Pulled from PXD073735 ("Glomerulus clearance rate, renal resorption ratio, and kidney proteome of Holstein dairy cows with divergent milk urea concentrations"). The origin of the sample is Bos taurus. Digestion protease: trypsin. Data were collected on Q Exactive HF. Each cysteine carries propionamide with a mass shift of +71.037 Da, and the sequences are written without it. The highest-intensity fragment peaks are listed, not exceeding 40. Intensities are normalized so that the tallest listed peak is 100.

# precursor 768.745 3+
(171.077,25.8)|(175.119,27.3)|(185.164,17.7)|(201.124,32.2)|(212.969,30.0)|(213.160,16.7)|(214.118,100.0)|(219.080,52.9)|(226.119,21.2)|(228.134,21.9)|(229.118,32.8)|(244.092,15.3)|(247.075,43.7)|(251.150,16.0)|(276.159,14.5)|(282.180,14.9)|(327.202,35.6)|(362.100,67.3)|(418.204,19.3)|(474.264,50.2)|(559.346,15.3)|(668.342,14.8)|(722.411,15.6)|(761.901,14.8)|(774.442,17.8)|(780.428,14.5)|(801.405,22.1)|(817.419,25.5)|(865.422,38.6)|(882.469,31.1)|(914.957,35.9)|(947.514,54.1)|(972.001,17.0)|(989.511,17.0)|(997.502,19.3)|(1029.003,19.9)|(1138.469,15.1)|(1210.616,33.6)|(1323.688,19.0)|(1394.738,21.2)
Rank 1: VNIVDLQQAINVDLTHIENR
Confidence in the match: 0.99
Not ruled out: none
Chemical formula: C99H166N30O33
Calculated mass: 2303.2234 Da
Matched intensity: 34%
Bond coverage: 11 of 19
Protein: E3 UFM1-protein ligase 1 (UFL1, A1A4I9)
Species: Bos taurus
Observed mass: 2303.213 Da
Order taken from the database: V1-N2, V4-Q7, N11-V12, L14-T15, H16-I17, E18-N19
Fragment ions: 175.119 -> y1 | 214.118 -> b2 | 327.202 -> b3 | 418.204 -> y3 | 668.342 -> y5 | 761.901 -> y13^2+ | 817.419 -> y14-NH3^2+ | 882.469 -> y7 | 989.511 -> y17^2+ | 997.502 -> y8 | 1210.616 -> y10 | 1323.688 -> y11 | 1394.738 -> y12